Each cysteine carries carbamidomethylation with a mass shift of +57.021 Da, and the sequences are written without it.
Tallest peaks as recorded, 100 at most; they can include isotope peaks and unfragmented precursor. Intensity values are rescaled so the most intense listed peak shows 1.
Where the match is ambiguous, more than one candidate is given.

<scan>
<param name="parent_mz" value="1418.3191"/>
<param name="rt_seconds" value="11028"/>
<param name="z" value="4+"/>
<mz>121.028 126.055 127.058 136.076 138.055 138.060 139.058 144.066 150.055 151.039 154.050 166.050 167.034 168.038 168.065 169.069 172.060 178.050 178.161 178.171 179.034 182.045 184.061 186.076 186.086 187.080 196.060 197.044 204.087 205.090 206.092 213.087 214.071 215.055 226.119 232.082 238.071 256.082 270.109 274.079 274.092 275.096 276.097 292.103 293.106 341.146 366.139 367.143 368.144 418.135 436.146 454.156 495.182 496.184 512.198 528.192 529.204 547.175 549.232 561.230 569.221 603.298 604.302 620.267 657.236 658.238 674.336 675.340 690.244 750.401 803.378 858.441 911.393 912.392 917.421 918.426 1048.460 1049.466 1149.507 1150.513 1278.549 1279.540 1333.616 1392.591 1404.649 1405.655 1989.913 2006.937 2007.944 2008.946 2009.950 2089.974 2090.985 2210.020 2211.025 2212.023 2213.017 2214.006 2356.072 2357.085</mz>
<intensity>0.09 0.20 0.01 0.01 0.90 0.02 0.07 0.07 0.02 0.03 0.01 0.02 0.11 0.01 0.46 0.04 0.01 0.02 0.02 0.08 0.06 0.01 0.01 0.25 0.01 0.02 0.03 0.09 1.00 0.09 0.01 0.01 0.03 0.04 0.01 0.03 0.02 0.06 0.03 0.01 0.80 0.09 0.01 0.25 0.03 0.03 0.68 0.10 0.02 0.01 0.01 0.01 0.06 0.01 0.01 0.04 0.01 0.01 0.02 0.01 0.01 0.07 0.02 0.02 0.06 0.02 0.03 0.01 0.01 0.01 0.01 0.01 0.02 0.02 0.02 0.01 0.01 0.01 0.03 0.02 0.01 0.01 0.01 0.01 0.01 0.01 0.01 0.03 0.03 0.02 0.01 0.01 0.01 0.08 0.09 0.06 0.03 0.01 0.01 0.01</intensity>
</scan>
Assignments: 603.298 -> y5 | 674.336 -> y6 | 803.378 -> y7 | 917.421 -> y8 | 1048.460 -> y9 | 1149.507 -> y10 | 1278.549 -> y11 | 1333.616 -> b12 | 1404.649 -> b13 | 138.055 -> ox HexNAc fragment | 144.066 -> ox HexNAc fragment | 168.065 -> ox HexNAc-2H2O | 186.076 -> ox HexNAc-H2O | 204.087 -> ox HexNAc | 274.092 -> ox NeuAc-H2O | 292.103 -> ox NeuAc | 366.139 -> ox HexHexNAc | 512.198 -> ox HexHexNAcFuc | 528.192 -> ox Hex2HexNAc | 657.236 -> ox HexHexNAcNeuAc | 2006.937 -> Y0 | 2210.020 -> Y1 | 139.058 -> ox HexNAc fragment isotope | 169.069 -> ox HexNAc-2H2O isotope | 187.080 -> ox HexNAc-H2O isotope | 205.090 -> ox HexNAc isotope | 206.092 -> ox HexNAc 2nd isotope | 275.096 -> ox NeuAc-H2O isotope | 276.097 -> ox NeuAc-H2O 2nd isotope | 293.106 -> ox NeuAc isotope | 367.143 -> ox HexHexNAc isotope | 368.144 -> ox HexHexNAc 2nd isotope | 604.302 -> y5 isotope | 658.238 -> ox HexHexNAcNeuAc isotope | 675.340 -> y6 isotope | 918.426 -> y8 isotope | 1049.466 -> y9 isotope | 1150.513 -> y10 isotope | 1405.655 -> b13 isotope | 2007.944 -> Y0 isotope | 2008.946 -> Y0 2nd isotope | 2009.950 -> Y0 3rd isotope | 2211.025 -> Y1 isotope | 2212.023 -> Y1 2nd isotope | 2213.017 -> Y1 3rd isotope
Best candidate: AVISMLN[Glycan:HexNAc6Hex7Fuc1NeuAc4]ETMNEAPEETK
Match probability: 0.90
Next best: none
Mods: an N-glycan of composition HexNAc6Hex7Fuc1NeuAc4 on N7
Elemental formula: C223H365N31O133S2
Theoretical neutral mass: 5669.2192 Da
Precursor error: +4.9 ppm
Bond coverage: 7 of 17
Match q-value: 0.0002
Order not fixed by the main ion series: A1-N7, P14-K18

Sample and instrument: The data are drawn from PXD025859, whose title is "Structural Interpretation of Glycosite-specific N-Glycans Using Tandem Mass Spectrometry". The sample: organism: Mus musculus; material: brain; treatment: untreated; extract: C18 desalting, MAX then HILIC glycopeptide enrichment. The proteins were cleaved with trypsin. Mass spectrometer Orbitrap Fusion Lumos, fragmentation HCD.